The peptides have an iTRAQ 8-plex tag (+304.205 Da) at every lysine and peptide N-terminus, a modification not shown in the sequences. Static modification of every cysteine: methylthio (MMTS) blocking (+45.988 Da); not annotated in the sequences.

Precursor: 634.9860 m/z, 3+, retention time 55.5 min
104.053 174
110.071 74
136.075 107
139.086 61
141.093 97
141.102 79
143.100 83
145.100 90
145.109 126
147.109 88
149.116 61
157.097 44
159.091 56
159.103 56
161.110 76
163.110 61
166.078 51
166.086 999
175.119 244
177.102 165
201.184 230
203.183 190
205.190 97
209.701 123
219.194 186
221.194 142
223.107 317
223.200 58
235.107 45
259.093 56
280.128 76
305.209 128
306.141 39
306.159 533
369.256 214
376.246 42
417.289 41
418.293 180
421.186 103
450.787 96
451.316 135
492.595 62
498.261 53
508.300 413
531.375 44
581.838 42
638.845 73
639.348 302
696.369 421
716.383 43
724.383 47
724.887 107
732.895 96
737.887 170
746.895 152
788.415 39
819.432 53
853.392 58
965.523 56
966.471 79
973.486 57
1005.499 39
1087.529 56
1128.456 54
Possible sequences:
1) KYDFDNTMGGF (99%)
PTMs: only the fixed ones
Monoisotopic mass: 1901.9443 Da
Error: -4.3 ppm
Intensity explained: 43%
Backbone bonds with an ion: 10 of 10
Stretches of unproven order: none
Marked peaks:
104.053 174 imm. M
110.071 74 n/a
136.075 107 imm. Y
139.086 61 n/a
141.093 97 n/a
141.102 79 n/a
143.100 83 n/a
145.100 90 n/a
145.109 126 n/a
147.109 88 n/a
149.116 61 n/a
157.097 44 n/a
159.091 56 n/a
159.103 56 n/a
161.110 76 n/a
163.110 61 n/a
166.078 51 n/a
166.086 999 y1+
175.119 244 n/a
177.102 165 n/a
201.184 230 n/a
203.183 190 n/a
205.190 97 n/a
209.701 123 n/a
219.194 186 n/a
221.194 142 n/a
223.107 317 y2+
223.200 58 n/a
235.107 45 n/a
259.093 56 n/a
280.128 76 y3+
305.209 128 tag ion
306.141 39 n/a
306.159 533 n/a
369.256 214 b1++
376.246 42 n/a
417.289 41 n/a
418.293 180 n/a
421.186 103 n/a
450.787 96 b2++
451.316 135 n/a
492.595 62 n/a
498.261 53 n/a
508.300 413 b3++
531.375 44 n/a
581.838 42 b4++
638.845 73 n/a
639.348 302 b5++
696.369 421 b6++
716.383 43 n/a
724.383 47 n/a
724.887 107 n/a
732.895 96 n/a
737.887 170 b7-H2O++
746.895 152 b7++
788.415 39 n/a
819.432 53 n/a
853.392 58 n/a
965.523 56 n/a
966.471 79 n/a
973.486 57 n/a
1005.499 39 n/a
1087.529 56 n/a
1128.456 54 n/a

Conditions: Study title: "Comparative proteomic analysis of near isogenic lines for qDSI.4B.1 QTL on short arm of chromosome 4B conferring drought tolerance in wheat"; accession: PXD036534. Species: Triticum aestivum. Recorded for this sample: strain: near-isogenic line pair qDSI.4B.1-8; material: flag leaf; time: 7 days after anthesis; fraction: 8. For digestion, trypsin was used. Tandem mass spectra were obtained on Q Exactive HF.